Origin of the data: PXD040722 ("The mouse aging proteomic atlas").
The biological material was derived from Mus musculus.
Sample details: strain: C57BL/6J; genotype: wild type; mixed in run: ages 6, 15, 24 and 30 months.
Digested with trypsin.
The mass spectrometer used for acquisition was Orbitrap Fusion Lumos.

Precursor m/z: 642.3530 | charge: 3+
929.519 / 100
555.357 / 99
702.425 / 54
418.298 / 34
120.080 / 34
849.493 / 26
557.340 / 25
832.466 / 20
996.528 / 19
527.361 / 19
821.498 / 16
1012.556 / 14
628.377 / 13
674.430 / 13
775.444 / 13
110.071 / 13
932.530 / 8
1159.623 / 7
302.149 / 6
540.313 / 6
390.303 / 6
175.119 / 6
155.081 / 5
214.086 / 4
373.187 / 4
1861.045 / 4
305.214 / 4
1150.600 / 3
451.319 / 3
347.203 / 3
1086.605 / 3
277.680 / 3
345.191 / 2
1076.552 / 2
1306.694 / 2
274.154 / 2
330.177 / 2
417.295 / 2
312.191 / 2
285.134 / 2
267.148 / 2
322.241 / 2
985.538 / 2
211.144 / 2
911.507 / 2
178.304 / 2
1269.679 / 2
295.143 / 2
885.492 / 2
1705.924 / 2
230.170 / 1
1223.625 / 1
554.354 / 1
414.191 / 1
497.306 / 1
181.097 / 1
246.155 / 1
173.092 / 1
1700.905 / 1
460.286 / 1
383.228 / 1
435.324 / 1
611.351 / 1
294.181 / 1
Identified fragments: {"175.119": "y1 +R", "246.155": "y2 +A", "347.203": "y3 +T", "460.286": "y4 +L", "557.340": "y5 +P", "628.377": "y6 +A", "775.444": "y7 +F", "832.466": "y8 +G", "929.519": "y9 +P", "1076.552": "y10 +M[Oxidation]", "1223.625": "y11 +F", "418.298": "b1 +[TMTpro]-L", "555.357": "b2 +H", "702.425": "b3 +F", "849.493": "b4 +F", "996.528": "b5 +M[Oxidation]", "1150.600": "b7 +PG", "330.177": "y3-NH3", "540.313": "y5-NH3", "611.351": "y6-NH3", "911.507": "y9-H2O", "1012.556": "y10-CH4SO", "1159.623": "y11-CH4SO", "1306.694": "y12-CH4SO", "932.530": "b5-CH4SO", "1086.605": "b7-CH4SO", "390.303": "a1", "527.361": "a2", "674.430": "a3", "821.498": "a4", "155.081": "internal PG", "173.092": "internal TA", "211.144": "internal PL", "267.148": "internal FF-CO", "285.134": "internal HF", "294.181": "internal PLT-H2O", "295.143": "internal FF", "302.149": "internal PGF", "312.191": "internal PLT", "373.187": "internal PGFA", "383.228": "internal APLT", "110.071": "immonium H", "120.080": "immonium F", "305.214": "whole tag"}
Proposed sequence: [TMTpro]-LHFFM[Oxidation]PGFAPLTAR
Confidence in the match: 0.99
Alternative assignments: none found
Mods: a TMTpro tag on the N-terminus and oxidation on M5; Molecular formula: C86[13C]7H138N20[15N]2O20S; Precursor error: +0.9 ppm; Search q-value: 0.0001